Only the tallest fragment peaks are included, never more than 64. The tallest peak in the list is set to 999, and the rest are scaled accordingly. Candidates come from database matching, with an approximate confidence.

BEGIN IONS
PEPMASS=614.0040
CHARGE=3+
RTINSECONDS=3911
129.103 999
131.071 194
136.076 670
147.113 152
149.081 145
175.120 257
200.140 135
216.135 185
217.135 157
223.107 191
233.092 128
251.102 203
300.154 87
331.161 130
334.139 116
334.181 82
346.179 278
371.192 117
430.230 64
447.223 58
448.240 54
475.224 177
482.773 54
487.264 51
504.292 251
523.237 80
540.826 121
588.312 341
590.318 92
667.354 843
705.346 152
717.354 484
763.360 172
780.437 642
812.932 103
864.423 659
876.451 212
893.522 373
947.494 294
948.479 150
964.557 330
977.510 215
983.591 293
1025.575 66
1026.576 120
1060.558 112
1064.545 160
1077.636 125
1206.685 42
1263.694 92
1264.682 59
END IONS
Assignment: SKDVFGELALLYNSKR - 99%
Modified residues: none
Chemical formula: C83H134N22O25
Monoisotopic mass: 1838.9890 Da
Intensity explained: 48%
Cleavages seen: 12 of 15
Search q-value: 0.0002
Protein: cAMP-dependent protein kinase regulatory subunit (PF3D7_1223100, Q7KQK0)
Location: 253-268
Protein's organism: Plasmodium falciparum
Ion assignments: {"Y immonium": 136.076, "y1": 175.120, "b2": 216.135, "int GEL": 300.154, "b3": 331.161, "int FGE": 334.139, "y5(2+)": 334.181, "int GELA": 371.192, "b4": 430.230, "int FGEL": 447.223, "y8(2+)": 482.773, "y4-17": 487.264, "y4": 504.292, "y5": 667.354, "b7": 763.360, "y6": 780.437, "y14(2+)": 812.932, "b8": 876.451, "y7": 893.522, "b9": 947.494, "y8": 964.557, "b10": 1060.558, "y9": 1077.636, "y10": 1206.685, "y11": 1263.694}

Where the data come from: organism=Plasmodium falciparum 3D7. Sample conditions: strain: 3D7. Digestion protease: trypsin. Fragmentation by HCD; spectra measured on Q Exactive HF-X.